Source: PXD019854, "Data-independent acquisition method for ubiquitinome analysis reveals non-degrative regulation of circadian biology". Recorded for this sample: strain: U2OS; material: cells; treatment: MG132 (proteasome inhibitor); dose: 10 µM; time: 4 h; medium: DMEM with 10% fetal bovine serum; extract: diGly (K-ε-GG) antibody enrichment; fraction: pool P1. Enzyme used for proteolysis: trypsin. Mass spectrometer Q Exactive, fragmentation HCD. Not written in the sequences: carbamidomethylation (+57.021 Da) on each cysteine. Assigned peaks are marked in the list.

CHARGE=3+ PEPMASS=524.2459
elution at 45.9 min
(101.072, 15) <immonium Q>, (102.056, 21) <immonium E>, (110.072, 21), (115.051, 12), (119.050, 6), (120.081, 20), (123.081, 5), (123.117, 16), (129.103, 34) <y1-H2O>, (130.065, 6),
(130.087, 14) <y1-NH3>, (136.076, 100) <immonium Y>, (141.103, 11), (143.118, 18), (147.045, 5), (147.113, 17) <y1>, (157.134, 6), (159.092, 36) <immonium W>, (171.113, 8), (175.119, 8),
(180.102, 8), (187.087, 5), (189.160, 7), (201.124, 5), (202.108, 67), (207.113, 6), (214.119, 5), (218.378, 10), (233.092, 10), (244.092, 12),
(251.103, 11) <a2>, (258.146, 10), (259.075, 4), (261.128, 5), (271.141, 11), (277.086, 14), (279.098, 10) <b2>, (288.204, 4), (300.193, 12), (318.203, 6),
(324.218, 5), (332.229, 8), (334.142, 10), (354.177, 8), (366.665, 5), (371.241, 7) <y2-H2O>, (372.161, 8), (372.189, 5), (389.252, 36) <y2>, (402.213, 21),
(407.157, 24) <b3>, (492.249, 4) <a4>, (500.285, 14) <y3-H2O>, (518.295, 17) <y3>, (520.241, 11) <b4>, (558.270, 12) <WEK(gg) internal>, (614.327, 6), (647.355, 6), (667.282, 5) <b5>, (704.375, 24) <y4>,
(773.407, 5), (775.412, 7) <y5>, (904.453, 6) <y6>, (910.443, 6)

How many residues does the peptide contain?
Its length is 11 residues.

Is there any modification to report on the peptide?
Yep: oxidation on M5 and a diglycine remnant of ubiquitin on K10.

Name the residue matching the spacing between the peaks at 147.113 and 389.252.
Observed 242.139, residue mass 242.138, matched to lysine (K) with a diglycine remnant of ubiquitin.

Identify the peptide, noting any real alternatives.
YDQLM(ox)EAWEK(gg)K 99%